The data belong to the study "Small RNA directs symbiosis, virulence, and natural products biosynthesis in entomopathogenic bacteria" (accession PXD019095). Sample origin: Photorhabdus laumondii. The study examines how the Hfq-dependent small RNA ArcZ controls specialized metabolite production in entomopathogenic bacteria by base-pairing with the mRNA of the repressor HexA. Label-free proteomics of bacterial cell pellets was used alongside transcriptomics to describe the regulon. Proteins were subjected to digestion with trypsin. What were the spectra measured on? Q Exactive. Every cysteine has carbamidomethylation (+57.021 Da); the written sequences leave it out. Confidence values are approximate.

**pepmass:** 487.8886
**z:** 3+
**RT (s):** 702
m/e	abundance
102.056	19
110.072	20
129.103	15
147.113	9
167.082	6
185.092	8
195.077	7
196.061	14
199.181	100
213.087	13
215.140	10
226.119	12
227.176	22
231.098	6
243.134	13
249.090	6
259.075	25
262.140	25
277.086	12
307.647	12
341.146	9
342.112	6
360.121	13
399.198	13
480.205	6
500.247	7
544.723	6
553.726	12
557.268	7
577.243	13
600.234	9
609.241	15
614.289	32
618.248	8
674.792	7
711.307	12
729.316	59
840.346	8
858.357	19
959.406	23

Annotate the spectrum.
y1 +K 147.113, y2 +D 262.140, y3 +H 399.198, y4 +T 500.247, y5 +G 557.268, y6 +G 614.289, y6 2+ 307.647, y7 +N(deam) 729.316, y8 +E 858.357, y9 +T 959.406, y9 2+ 480.205, y10 2+ +M(ox) 553.726, y11 2+ +E 618.248, y12 2+ +I 674.792, b2 +II 227.176, y1-H2O 129.103, y7-H2O 711.307, y8-H2O 840.346, y10-H2O 2+ 544.723, y11-H2O 2+ 609.241, a2 199.181, int TE-H2O 213.087, int IE-CO 215.140, int TE 231.098, int IE 243.134, int M(ox)T 249.090, int EM(ox)-H2O 259.075, int EM(ox) 277.086, imm(E) 102.056, imm(H) 110.072

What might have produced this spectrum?
IIEM(ox)TEN(deam)GGTHDK
Conf.: 0.99
Lower-ranked matches: none

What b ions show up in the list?
b2.

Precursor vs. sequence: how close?
Computed m/z 487.8891, giving -0.9 ppm error.

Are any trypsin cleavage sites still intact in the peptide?
No.

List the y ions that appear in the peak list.
y1, y2, y3, y4, y5, y6, y7, y8, y9, y10, y11 and y12.